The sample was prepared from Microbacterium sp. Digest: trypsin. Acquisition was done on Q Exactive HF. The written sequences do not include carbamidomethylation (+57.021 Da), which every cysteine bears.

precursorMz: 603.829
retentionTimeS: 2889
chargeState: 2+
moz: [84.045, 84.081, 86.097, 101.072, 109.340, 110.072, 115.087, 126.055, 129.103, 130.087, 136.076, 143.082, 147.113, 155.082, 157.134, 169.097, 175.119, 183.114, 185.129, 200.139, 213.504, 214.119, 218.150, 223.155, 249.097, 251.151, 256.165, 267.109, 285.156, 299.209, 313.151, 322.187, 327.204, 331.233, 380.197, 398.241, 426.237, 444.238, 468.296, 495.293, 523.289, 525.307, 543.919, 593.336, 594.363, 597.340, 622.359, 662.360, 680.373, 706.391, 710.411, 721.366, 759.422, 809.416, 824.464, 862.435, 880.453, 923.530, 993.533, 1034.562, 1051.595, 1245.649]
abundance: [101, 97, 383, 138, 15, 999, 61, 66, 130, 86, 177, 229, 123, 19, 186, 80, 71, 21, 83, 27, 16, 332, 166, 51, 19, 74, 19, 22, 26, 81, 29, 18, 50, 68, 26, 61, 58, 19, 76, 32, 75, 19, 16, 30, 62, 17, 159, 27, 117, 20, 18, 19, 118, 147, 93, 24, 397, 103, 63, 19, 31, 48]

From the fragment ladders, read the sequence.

A neutral mass of 1205.643 Da follows from the precursor at m/z 603.829 with charge 2+.

We read the y series from the C-terminus, starting from water plus a proton (19.018):
y1 175.119: +156.101 = R
y? 593.336: +418.217 = a gap that this step does not resolve
y? 680.373: +87.037 = S
y? 809.416: +129.043 = E
y? 880.453: +71.037 = A
y? 993.533: +113.080 = L/I
MH+ exceeds the last y ion by 213.12, corresponding to a mass that would fit G + R, or N + V

From the N-terminus, the b series, with one proton (1.007) as its origin:
b2 143.082: +142.075 = a mass that would fit A + A
b3 214.119: +71.037 = A
b4 327.204: +113.085 = L/I
b5 398.241: +71.037 = A
b? 862.435: +464.194 = a gap that this step does not resolve
Remaining mass between the last b ion and MH+ - H2O: 326.21 = a gap that this step does not resolve

From b 862.435, y 593.336 and the neutral mass: 248.11 = a mass that would fit F + T
From b 862.435, y 175.119 and the neutral mass: 170.10 = a mass that would fit A + V, or G + L/I

Reading, N- to C-terminus: [142.075 Da]ALAES[248.11 Da][170.10 Da]R (unresolved stretches are given as masses). L stands for leucine or isoleucine, which have the same mass.

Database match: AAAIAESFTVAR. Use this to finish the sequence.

142.075: AA, 142.074 by calculation
248.11: FT, 248.116 by calculation
170.10: VA, 170.106 by calculation
Peptide mass: 1205.640 Da (calculated).

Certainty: 0.99
Annotated peaks: 84.045: imm(E-H2O) | 86.097: imm(L/I) | 115.087: a2 | 143.082: b2 | 175.119: y1 | 214.119: b3 | 256.165: internal-AAI | 299.209: a4 | 327.204: b4 | 398.241: b5 | 593.336: y5 | 662.360: y6-H2O | 680.373: y6 | 809.416: y7 | 862.435: b9 | 880.453: y8 | 993.533: y9